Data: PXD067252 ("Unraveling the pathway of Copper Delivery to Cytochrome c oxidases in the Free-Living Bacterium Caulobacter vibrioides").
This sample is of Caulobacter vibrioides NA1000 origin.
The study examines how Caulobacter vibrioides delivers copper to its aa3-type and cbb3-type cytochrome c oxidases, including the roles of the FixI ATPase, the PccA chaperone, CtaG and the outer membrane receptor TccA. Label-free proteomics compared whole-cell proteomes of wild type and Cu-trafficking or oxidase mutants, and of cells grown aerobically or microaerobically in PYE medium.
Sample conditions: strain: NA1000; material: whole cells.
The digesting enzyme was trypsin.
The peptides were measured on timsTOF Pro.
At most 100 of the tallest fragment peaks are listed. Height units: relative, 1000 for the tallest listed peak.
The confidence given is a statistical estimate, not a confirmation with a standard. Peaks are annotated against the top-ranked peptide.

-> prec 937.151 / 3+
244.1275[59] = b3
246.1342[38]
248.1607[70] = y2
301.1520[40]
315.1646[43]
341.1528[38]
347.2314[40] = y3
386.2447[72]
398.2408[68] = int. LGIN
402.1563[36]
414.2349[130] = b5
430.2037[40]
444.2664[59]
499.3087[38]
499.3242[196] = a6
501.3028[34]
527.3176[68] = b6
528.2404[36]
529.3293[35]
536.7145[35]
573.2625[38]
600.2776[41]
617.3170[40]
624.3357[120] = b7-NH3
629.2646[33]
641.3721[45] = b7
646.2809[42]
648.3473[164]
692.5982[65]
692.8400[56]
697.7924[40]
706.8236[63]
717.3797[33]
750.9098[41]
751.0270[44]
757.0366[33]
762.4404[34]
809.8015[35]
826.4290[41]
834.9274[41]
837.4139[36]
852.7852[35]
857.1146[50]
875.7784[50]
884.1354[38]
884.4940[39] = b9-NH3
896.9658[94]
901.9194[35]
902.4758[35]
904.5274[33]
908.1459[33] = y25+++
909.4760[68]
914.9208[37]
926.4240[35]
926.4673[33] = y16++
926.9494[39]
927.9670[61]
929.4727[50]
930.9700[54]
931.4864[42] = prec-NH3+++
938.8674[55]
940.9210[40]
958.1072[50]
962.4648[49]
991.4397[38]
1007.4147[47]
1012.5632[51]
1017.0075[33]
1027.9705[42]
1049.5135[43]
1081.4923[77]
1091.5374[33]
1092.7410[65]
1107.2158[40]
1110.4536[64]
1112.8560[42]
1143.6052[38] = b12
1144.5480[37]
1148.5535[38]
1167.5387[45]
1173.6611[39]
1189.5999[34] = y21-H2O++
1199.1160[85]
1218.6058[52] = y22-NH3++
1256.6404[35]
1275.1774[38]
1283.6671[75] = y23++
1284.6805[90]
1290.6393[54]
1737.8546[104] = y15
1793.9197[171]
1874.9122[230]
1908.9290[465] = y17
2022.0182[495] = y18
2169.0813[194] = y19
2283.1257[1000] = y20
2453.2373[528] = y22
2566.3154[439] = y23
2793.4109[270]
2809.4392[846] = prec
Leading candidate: SGVLGINFLGNAEYSDNDLRDVIVTK (prob. 90%)
Monoisotopic mass: 2808.4294 Da
Backbone bonds with an ion: 13 of 25
Protein match: Outer membrane protein assembly factor BamA (bamA, A0A0H3C9L0)
Order taken from the database: G2-V3, E13-I23, T25-K26